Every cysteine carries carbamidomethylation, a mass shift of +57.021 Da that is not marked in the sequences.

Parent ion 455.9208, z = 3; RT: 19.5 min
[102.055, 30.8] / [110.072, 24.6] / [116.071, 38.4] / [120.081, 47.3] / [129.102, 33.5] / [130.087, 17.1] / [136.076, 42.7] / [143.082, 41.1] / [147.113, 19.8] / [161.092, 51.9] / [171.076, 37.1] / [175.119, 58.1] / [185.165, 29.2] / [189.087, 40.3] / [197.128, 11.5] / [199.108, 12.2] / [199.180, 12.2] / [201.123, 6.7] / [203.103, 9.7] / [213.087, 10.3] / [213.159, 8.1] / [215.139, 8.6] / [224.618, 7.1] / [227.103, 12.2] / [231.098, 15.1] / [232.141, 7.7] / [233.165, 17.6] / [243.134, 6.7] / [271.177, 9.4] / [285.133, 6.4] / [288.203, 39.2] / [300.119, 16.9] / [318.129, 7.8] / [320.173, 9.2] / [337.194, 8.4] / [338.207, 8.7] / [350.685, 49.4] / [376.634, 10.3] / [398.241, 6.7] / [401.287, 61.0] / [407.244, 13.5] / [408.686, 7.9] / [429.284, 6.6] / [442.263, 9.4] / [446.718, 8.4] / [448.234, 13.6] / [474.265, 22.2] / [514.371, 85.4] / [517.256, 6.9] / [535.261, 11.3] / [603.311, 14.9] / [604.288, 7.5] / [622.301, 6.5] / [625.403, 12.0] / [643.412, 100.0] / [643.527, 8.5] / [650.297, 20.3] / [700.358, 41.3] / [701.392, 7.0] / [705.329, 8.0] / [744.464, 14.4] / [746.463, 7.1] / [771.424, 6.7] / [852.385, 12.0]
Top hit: RYQSSTELLIR 99%
Calculated monoisotopic mass: 1364.7412 Da
Precursor error: -0.5 ppm
Bond coverage: 9 of 10
Protein match: Core Histone H2A/H2B/H3 domain-containing protein (H312_01143, A0A059F271)
Neutral mass: 1364.741 Da
Order not shown by the fragments: R1-Y2
Peak annotations: 175.119 -> y1, 288.203 -> y2, 401.287 -> y3, 514.371 -> y4, 643.412 -> y5, 744.464 -> y6, 320.173 -> b2, 448.234 -> b3, 224.618 -> b3^2, 535.261 -> b4, 622.301 -> b5, 852.385 -> b7, 271.177 -> y2-NH3, 625.403 -> y5-H2O, 407.244 -> y7-H2O^2, 517.256 -> b4-H2O, 604.288 -> b5-H2O, 705.329 -> b6-H2O, 300.119 -> internal STE-H2O, 318.129 -> internal STE, 102.055 -> immonium E, 136.076 -> immonium Y

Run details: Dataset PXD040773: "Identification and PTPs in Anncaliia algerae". Source organism: Anncaliia algerae. Spores germinated 2 h at 20 °C; polar tubes sonicated and purified by centrifugation; proteins extracted (total SDS/DTT, SDS, or sequential SDS then DTT), trypsin digested; nano-LC C18, Q Exactive HF-X, data-dependent acquisition, Mascot search. Conditions of this sample: material: purified polar tubes from germinated spores; extract: 2.5% SDS extract. Enzyme used for proteolysis: trypsin. Ions fragmented via HCD.